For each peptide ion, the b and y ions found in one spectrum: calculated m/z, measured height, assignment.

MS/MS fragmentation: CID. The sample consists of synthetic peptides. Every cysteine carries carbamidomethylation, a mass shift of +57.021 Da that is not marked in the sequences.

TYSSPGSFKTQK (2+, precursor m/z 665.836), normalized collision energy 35
```
{1184.56, 9} = b11
{1066.55, 49} = y10
{1056.50, 4} = b10
{979.52, 23} = y9
{955.45, 4} = b9
{892.49, 100} = y8
{827.36, 2} = b8
{795.44, 8} = y7
{738.41, 4} = y6
{651.38, 6} = y5
{615.31, 8} = y11^2
{533.78, 60} = y10^2
{528.75, 2} = b10^2
{504.31, 6} = y4
{490.26, 16} = y9^2
{446.75, 24} = y8^2
{439.18, 2} = b4
{376.22, 8} = y3
{352.15, 4} = b3
{275.17, 1} = y2
{265.12, 22} = b2
```

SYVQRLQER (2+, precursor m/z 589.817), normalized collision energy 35
```
{1004.52, 100} = b8
{928.53, 2} = y7
{875.47, 34} = b7
{829.46, 2} = y6
{747.41, 15} = b6
{701.41, 2} = y5
{634.33, 24} = b5
{546.30, 18} = y8^2
{545.30, 50} = y4
{502.76, 3} = b8^2
{478.23, 1} = b4
{464.77, 11} = y7^2
{432.22, 17} = y3
{415.24, 10} = y6^2
{351.21, 4} = y5^2
{350.17, 10} = b3
{304.16, 8} = y2
{251.10, 40} = b2
{175.12, 19} = y1
```

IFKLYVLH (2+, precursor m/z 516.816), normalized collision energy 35
```
{919.54, 11} = y7
{877.55, 57} = b7
{772.47, 100} = y6
{764.47, 15} = b6
{665.40, 11} = b5
{644.38, 78} = y5
{531.29, 46} = y4
{502.34, 54} = b4
{460.27, 70} = y7^2
{439.28, 20} = b7^2
{389.25, 13} = b3
{386.74, 89} = y6^2
{382.74, 4} = b6^2
{368.23, 15} = y3
{269.16, 17} = y2
{261.16, 20} = b2
{251.67, 4} = b4^2
{156.08, 24} = y1
```

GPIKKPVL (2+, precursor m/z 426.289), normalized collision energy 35
```
{720.48, 16} = b7
{697.50, 30} = y6
{621.41, 6} = b6
{584.41, 62} = y5
{524.36, 13} = b5
{456.32, 36} = y4
{397.78, 32} = y7^2
{396.26, 11} = b4
{360.74, 100} = b7^2
{349.25, 11} = y6^2
{328.22, 19} = y3
{311.21, 3} = b6^2
{268.17, 23} = b3
{231.17, 4} = y2
{155.08, 40} = b2
{132.10, 4} = y1
```

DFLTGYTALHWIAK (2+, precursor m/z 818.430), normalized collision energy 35
```
{1489.75, 20} = b13
{1418.71, 35} = b12
{1373.76, 7} = y12
{1305.63, 19} = b11
{1260.67, 70} = y11
{1159.63, 100} = y10
{1119.55, 36} = b10
{1102.60, 41} = y9
{982.49, 11} = b9
{939.54, 86} = y8
{869.40, 8} = b8
{838.49, 42} = y7
{798.37, 7} = b7
{767.46, 32} = y6
{760.92, 42} = y13^2
{745.38, 2} = b13^2
{697.32, 10} = b6
{687.38, 48} = y12^2
{654.37, 44} = y5
{630.84, 68} = y11^2
{580.32, 15} = y10^2
{551.81, 3} = y9^2
{534.26, 5} = b5
{517.31, 37} = y4
{477.23, 12} = b4
{470.27, 2} = y8^2
{419.75, 2} = y7^2
{376.19, 9} = b3
{331.23, 9} = y3
{263.10, 12} = b2
```

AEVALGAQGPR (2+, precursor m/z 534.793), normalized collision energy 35
```
{868.50, 10} = y9
{797.42, 9} = b9
{769.43, 27} = y8
{740.39, 27} = b8
{698.39, 32} = y7
{612.34, 12} = b7
{585.31, 100} = y6
{541.30, 2} = b6
{528.29, 16} = y5
{499.27, 3} = y10^2
{484.28, 50} = b5
{457.25, 16} = y4
{434.75, 26} = y9^2
{385.22, 5} = y8^2
{371.19, 17} = b4
{349.70, 2} = y7^2
{329.19, 35} = y3
{300.16, 15} = b3
{272.17, 11} = y2
{201.09, 10} = b2
{175.12, 2} = y1
```

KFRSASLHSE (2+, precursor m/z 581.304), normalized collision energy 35
```
{1033.51, 1} = y9
{1014.55, 3} = b9
{927.52, 1} = b8
{886.44, 4} = y8
{790.46, 7} = b7
{730.34, 6} = y7
{677.37, 1} = b6
{643.30, 1} = y6
{572.27, 100} = y5
{519.30, 1} = b4
{517.26, 17} = y9^2
{507.78, 26} = b9^2
{485.24, 5} = y4
{464.26, 24} = b8^2
{443.72, 4} = y8^2
{432.27, 3} = b3
{372.15, 4} = y3
{276.17, 2} = b2
```

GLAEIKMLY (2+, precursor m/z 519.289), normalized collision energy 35
```
{867.46, 31} = y7
{856.50, 100} = b8
{796.43, 19} = y6
{743.41, 15} = b7
{667.38, 29} = y5
{612.37, 3} = b6
{554.30, 22} = y4
{490.78, 3} = y8^2
{484.28, 17} = b5
{434.24, 20} = y7^2
{428.75, 14} = b8^2
{426.21, 3} = y3
{372.21, 2} = b7^2
{371.19, 12} = b4
{295.17, 8} = y2
{242.15, 8} = b3
{182.08, 33} = y1
{171.11, 7} = b2
```

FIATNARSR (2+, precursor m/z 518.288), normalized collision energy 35
```
{888.50, 9} = y8
{861.46, 54} = b8
{775.42, 100} = y7
{774.43, 29} = b7
{704.38, 37} = y6
{618.32, 11} = b6
{603.33, 23} = y5
{547.29, 23} = b5
{489.29, 66} = y4
{444.75, 94} = y8^2
{433.24, 17} = b4
{431.23, 9} = b8^2
{418.25, 20} = y3
{388.21, 94} = y7^2
{387.72, 14} = b7^2
{352.69, 26} = y6^2
{332.20, 14} = b3
{302.17, 11} = y5^2
{262.15, 34} = y2
{261.16, 66} = b2
{245.15, 6} = y4^2
{175.12, 34} = y1
```

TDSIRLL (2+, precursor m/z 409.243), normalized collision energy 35
```
{716.43, 4} = y6
{686.38, 8} = b6
{601.40, 100} = y5
{573.30, 6} = b5
{514.37, 13} = y4
{417.20, 1} = b4
{401.29, 27} = y3
{343.70, 4} = b6^2
{304.11, 7} = b3
{301.21, 1} = y5^2
{245.19, 7} = y2
{217.08, 53} = b2
{132.10, 4} = y1
```

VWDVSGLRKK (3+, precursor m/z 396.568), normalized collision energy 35
```
{544.81, 56} = y9^2
{521.30, 1} = b9^2
{451.77, 100} = y8^2
{344.73, 2} = y6^2
{286.15, 17} = b2
```

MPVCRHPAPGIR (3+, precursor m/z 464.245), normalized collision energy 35
```
{949.45, 1} = b8
{781.36, 32} = b6
{747.43, 2} = y7
{644.30, 8} = b5
{630.34, 96} = y11^2
{610.37, 27} = y6
{608.81, 8} = b11^2
{581.82, 57} = y10^2
{552.27, 4} = b10^2
{532.28, 17} = y9^2
{523.75, 2} = b9^2
{513.31, 6} = y5
{475.23, 44} = b8^2
{452.27, 44} = y8^2
{442.28, 100} = y4
{439.71, 13} = b7^2
{391.18, 26} = b6^2
{374.22, 4} = y7^2
{345.22, 3} = y3
{328.17, 6} = b3
{305.69, 31} = y6^2
{288.20, 1} = y2
{229.10, 2} = b2
{221.64, 7} = y4^2
{175.12, 4} = y1
{173.12, 2} = y3^2
```

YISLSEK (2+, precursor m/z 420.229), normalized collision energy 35
```
{676.39, 3} = y6
{564.30, 19} = b5
{563.30, 100} = y5
{476.27, 2} = y4
{364.19, 2} = b3
{363.19, 2} = y3
{277.15, 26} = b2
```